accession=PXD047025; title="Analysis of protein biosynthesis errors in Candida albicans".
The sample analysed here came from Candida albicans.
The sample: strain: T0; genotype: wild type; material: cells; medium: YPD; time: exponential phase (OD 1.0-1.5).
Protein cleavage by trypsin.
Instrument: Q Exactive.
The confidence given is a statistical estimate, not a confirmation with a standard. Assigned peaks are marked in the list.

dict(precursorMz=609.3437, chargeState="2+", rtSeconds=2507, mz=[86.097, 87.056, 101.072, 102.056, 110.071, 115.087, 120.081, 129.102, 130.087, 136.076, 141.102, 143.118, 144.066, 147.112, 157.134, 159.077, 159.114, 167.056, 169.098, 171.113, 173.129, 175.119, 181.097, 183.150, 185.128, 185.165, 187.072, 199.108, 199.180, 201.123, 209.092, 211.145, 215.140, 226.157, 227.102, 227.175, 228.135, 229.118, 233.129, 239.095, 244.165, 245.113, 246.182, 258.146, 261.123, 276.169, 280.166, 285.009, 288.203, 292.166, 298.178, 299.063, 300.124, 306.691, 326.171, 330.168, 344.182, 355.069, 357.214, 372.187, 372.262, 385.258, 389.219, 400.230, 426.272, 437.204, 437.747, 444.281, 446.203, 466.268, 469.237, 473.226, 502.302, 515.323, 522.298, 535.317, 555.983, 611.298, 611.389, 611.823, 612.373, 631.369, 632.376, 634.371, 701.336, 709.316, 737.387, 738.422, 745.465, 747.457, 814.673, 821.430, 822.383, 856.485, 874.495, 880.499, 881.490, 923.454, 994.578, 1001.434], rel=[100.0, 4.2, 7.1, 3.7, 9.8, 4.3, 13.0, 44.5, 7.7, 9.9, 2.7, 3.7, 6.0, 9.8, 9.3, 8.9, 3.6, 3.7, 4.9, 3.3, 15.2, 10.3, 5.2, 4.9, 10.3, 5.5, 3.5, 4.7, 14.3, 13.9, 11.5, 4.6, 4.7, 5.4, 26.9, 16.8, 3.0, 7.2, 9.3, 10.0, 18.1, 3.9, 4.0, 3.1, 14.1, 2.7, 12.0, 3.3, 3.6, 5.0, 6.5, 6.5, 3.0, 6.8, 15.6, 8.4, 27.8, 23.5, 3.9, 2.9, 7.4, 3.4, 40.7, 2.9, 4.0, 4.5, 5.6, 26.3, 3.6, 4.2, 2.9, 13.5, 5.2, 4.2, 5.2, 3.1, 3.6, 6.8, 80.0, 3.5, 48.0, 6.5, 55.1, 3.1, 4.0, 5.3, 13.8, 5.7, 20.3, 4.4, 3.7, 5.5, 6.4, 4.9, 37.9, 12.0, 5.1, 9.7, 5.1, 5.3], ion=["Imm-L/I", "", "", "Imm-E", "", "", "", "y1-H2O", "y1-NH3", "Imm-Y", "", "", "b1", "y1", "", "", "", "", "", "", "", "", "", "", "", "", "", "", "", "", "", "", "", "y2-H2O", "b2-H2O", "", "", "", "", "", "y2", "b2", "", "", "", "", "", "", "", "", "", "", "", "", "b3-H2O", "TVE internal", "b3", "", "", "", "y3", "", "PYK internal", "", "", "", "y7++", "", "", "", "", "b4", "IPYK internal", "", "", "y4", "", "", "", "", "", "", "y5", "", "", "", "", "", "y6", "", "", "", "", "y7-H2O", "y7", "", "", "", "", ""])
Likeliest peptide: [Acetyl]-TTVEIPYKPK (0.99)
Chemical formula: C57H92N12O17 | Calculated mass: 1216.6703 Da | Protein: Acylglycerol lipase (CAALFM_C109980CA, A0A1D8PEQ8) | Location: 2-11 | Residues whose order the peaks leave open: none